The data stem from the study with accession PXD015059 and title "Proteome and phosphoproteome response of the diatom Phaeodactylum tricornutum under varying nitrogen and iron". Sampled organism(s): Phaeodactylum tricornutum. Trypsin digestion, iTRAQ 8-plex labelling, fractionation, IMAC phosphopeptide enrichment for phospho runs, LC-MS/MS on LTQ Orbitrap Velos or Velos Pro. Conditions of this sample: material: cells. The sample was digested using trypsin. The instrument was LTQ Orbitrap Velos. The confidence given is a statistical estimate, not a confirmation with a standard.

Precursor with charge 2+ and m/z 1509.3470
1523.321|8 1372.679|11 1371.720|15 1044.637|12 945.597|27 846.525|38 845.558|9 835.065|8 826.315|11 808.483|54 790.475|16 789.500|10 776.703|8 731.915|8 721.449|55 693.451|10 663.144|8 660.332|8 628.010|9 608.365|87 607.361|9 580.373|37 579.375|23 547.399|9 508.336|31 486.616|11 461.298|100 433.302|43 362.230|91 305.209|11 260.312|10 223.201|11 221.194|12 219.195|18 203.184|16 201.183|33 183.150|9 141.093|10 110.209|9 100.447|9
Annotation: y2 +GK[iTRAQ8plex] at 508.336, y3 +A at 579.375, y5 +PI at 789.500, y6 +G at 846.525, y7 +V at 945.597, b1 +[iTRAQ8plex]-G at 362.230, b2 +V at 461.298, b3 +F at 608.365, b4 +I at 721.449, b5 +S at 808.483, b10 at 1371.720, b5-H2O at 790.475, a2 at 433.302, a3 at 580.373, a4 at 693.451, intact tag at 305.209
Peptide candidates:
  [iTRAQ8plex]-GVFISPYSSEFDNILVVGPIAGK[iTRAQ8plex] (99%)
Molecular formula: C127[13C]14H221N31[15N]2O39
Intensity explained: 71%
Backbone bonds with an ion: 11 of 22
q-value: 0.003
Protein match: Cytochrome f (petA, A0T0C9)
Precursor neutral mass: 3016.679 Da